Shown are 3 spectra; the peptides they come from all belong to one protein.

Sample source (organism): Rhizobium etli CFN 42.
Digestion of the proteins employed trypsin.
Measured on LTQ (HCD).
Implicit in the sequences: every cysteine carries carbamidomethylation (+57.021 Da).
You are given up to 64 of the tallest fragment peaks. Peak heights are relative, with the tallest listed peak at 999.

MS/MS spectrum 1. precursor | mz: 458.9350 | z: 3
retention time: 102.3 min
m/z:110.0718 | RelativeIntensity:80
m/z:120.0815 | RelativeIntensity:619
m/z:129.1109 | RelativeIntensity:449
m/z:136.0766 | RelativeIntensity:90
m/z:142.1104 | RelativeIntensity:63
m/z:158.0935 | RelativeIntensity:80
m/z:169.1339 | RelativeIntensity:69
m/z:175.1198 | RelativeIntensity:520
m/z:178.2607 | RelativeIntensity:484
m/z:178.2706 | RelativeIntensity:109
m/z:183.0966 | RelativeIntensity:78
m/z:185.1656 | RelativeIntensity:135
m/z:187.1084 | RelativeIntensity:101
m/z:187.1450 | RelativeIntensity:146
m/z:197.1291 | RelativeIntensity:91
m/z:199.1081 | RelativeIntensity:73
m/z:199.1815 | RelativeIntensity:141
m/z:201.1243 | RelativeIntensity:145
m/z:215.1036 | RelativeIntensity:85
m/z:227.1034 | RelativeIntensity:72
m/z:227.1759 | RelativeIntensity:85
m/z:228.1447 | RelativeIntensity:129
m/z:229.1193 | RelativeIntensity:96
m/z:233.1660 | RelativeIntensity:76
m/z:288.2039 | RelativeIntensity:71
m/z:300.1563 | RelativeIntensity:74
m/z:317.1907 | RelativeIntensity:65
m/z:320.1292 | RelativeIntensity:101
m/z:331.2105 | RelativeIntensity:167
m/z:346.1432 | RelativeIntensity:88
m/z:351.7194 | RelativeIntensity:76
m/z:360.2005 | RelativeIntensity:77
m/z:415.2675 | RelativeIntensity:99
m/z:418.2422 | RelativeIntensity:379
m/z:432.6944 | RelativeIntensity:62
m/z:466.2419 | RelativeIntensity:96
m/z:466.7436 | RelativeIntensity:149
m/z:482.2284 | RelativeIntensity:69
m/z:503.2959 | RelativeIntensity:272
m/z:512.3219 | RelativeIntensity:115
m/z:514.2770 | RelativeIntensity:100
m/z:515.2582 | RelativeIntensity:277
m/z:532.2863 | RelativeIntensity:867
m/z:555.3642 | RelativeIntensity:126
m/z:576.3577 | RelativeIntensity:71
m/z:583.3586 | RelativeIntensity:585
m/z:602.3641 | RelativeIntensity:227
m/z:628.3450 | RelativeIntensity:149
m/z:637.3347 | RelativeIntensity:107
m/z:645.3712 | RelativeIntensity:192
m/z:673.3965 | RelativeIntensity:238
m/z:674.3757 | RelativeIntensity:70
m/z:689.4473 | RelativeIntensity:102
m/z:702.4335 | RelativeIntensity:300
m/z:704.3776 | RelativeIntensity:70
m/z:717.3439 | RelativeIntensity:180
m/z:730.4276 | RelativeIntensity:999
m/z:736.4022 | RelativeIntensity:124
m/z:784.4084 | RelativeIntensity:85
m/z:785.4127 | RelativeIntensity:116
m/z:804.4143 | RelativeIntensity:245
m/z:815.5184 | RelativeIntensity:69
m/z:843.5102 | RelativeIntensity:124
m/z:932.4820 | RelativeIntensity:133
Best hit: LRELAFLNSGVR
Certainty: very high, 99%
Runners-up: -
Peak labels: immonium F (120.0815) | y1-NH3 (158.0935) | y1 (175.1198) | y3 (331.2105) | y4 (418.2422) | b4 (512.3219) | y5-H2O (514.2770) | y5-NH3 (515.2582) | y5 (532.2863) | a5 (555.3642) | b5 (583.3586) | y6-NH3 (628.3450) | y6 (645.3712) | a6 (702.4335) | b6 (730.4276) | a7 (815.5184) | b7 (843.5102)

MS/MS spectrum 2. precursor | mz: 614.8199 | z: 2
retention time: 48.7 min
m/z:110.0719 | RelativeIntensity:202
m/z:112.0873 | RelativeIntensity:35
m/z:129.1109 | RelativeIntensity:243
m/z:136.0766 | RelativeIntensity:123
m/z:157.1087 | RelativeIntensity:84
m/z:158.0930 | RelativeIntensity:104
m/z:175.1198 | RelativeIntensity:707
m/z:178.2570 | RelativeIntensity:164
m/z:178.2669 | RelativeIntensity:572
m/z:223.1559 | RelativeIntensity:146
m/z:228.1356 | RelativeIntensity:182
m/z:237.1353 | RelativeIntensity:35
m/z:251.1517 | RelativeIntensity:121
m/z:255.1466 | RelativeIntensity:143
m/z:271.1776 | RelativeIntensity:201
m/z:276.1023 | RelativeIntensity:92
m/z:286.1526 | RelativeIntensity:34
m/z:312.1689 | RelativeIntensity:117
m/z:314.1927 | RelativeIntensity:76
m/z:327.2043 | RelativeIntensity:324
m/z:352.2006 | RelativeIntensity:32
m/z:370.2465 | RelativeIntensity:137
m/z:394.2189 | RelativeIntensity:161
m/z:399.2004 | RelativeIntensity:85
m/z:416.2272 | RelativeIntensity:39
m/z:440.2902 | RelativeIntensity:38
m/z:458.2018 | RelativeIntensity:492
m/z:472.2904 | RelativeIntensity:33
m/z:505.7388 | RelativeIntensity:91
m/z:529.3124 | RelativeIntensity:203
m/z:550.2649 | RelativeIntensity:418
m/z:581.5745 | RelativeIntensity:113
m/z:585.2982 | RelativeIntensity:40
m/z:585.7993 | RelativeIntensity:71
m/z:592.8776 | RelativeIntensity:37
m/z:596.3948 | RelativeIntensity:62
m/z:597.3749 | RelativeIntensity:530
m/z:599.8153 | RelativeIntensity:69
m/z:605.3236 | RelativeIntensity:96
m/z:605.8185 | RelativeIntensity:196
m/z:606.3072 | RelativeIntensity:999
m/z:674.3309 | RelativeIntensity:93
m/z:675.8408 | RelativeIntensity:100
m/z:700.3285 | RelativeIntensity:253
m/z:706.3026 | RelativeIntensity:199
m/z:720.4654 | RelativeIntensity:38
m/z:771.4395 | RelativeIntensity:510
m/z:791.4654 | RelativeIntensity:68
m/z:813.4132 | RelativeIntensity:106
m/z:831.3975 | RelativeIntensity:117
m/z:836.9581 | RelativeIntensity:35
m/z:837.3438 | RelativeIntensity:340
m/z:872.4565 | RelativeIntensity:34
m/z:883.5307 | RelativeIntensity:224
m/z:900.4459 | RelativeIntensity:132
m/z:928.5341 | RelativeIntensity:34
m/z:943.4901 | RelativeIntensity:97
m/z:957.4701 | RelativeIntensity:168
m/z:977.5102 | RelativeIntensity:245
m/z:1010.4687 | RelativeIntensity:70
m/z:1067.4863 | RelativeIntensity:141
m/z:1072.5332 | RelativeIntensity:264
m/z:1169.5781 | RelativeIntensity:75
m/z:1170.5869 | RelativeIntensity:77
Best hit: REGDIEISGPR
Certainty: very high, 99%
Runners-up: -
Peak labels: immonium R-NH3 (112.0873) | y1-H2O (157.1087) | y1-NH3 (158.0930) | y1 (175.1198) | y2-NH3 (255.1466) | b2 (286.1526) | y3-NH3 (312.1689) | y4-NH3 (399.2004) | y4 (416.2272) | b4 (458.2018) | y5 (529.3124) | precursor-H2O++ (605.8185) | precursor-NH3++ (606.3072) | b6 (700.3285) | y7 (771.4395) | b7 (813.4132) | a8 (872.4565) | b8 (900.4459) | y9 (943.4901) | b9 (957.4701) | y10 (1072.5332)

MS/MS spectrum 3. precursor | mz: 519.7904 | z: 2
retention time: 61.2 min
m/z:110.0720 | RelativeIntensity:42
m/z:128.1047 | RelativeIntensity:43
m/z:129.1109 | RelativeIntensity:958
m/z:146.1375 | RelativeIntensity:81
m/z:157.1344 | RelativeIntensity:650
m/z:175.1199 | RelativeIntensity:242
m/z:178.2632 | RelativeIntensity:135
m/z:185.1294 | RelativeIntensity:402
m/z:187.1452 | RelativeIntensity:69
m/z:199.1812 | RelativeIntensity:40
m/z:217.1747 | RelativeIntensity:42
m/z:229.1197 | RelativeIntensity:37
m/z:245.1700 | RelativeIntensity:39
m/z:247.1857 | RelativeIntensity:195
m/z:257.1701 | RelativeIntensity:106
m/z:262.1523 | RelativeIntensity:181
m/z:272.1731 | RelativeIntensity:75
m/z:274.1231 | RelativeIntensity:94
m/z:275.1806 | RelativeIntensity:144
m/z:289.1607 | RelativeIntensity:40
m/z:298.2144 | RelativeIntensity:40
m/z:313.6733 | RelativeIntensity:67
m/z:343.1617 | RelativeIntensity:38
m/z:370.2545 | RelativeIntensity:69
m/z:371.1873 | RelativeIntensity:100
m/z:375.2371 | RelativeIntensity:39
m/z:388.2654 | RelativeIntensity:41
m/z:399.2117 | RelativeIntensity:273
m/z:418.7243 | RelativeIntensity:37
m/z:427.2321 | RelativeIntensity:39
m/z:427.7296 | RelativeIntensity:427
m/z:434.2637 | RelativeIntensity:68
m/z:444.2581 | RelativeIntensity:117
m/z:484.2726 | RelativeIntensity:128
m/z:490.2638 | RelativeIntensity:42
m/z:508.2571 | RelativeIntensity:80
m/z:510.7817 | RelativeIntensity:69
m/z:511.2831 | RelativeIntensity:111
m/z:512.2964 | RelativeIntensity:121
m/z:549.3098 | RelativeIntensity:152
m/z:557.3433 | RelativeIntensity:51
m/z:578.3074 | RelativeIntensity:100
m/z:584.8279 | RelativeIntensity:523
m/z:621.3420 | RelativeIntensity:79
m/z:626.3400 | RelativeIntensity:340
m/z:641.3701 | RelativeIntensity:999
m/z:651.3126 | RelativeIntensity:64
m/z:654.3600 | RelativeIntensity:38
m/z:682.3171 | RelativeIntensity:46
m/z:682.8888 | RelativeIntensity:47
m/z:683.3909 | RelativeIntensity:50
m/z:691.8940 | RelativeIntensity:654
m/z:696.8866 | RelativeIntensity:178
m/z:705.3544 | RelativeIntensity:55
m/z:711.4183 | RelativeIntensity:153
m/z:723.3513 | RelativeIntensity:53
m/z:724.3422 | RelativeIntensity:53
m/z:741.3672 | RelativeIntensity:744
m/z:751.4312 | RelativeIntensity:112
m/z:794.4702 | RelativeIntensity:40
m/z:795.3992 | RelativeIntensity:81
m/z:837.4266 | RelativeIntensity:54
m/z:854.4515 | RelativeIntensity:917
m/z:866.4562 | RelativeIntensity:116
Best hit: ALLDNLHSR
Certainty: very high, 99%
Runners-up: -
Peak labels: immonium H (110.0720) | a2 (157.1344) | y1 (175.1199) | b2 (185.1294) | internal LD (229.1197) | y2 (262.1523) | b3 (298.2144) | y5++ (313.6733) | internal LDN (343.1617) | y6++ (371.1873) | y3 (399.2117) | y7-H2O++ (418.7243) | y7++ (427.7296) | y8++ (484.2726) | precursor-H2O++ (510.7817) | y4 (512.2964) | y5 (626.3400) | y6-H2O (723.3513) | y6-NH3 (724.3422) | y6 (741.3672) | y7-NH3 (837.4266) | y7 (854.4515)
Likely interfering peptide: EHVGDLAQNTDLSR (3+, m/z 518.92): y3 (375.2371) | y4 (490.2638) | b6 (651.3126) | y6 (705.3544)

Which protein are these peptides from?
DNA gyrase subunit B (gyrB, Q2KE90).

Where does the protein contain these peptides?
LRELAFLNSGVR (201-212), ALLDNLHSR (603-611), REGDIEISGPR (717-727).

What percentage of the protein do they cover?
Together they cover 32 out of 811 residues (4%).